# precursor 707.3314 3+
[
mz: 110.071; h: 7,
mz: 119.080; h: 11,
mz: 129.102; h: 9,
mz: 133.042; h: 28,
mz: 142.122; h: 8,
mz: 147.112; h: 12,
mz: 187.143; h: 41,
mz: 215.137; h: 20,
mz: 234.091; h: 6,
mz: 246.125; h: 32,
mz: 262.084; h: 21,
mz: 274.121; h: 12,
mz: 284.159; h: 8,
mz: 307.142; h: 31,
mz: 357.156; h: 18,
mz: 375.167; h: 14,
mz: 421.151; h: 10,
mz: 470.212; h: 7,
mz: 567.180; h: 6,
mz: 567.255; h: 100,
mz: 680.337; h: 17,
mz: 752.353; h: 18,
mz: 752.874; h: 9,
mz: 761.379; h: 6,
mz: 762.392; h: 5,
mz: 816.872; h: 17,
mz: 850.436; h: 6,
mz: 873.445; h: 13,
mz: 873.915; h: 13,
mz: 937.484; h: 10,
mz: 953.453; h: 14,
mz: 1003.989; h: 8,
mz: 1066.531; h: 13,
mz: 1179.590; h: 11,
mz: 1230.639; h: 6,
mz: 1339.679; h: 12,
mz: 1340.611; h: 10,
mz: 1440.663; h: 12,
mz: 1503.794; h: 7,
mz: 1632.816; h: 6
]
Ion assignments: 147.112: y1+ +K, 307.142: y2+ +C[Carbamidomethyl], 567.255: y4+ +PY, 680.337: y5+ +I, 752.353: y12++, 816.872: y13++ +E, 215.137: b2+ +IT, 375.167: b3+ +C[Carbamidomethyl], 1440.663: b12+, 129.102: y1-H2O+, 357.156: b3-H2O+, 187.143: a2+, 234.091: int. TC[Carbamidomethyl]-CO, 246.125: int. C[Carbamidomethyl]L-CO, 262.084: int. TC[Carbamidomethyl], 274.121: int. C[Carbamidomethyl]L, 421.151: int. PYC[Carbamidomethyl], 110.071: immonium H, 133.042: immonium C(cam)
Peptide candidates:
#1 ITC[Carbamidomethyl]LESGEWNHLIPYC[Carbamidomethyl]K	confident
Modified residues: carbamidomethylation on C3 and carbamidomethylation on C16
Molecular formula: C94H142N24O28S2
Calculated mass: 2118.9867 Da
Precursor error: -6.7 ppm
Source protein: Sushi, von Willebrand factor type A, EGF and pentraxin domain-containing protein 1 (SVEP1, Q4LDE5)
Position in protein: 1827-1843
Taxon: Homo sapiens
Precursor neutral mass: 2118.972 Da
Order not shown by the fragments: I1-T2, S6-L12, P14-Y15

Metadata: In terms of species, the sample is from Homo sapiens. The sample was digested using trypsin. Frag. method: HCD.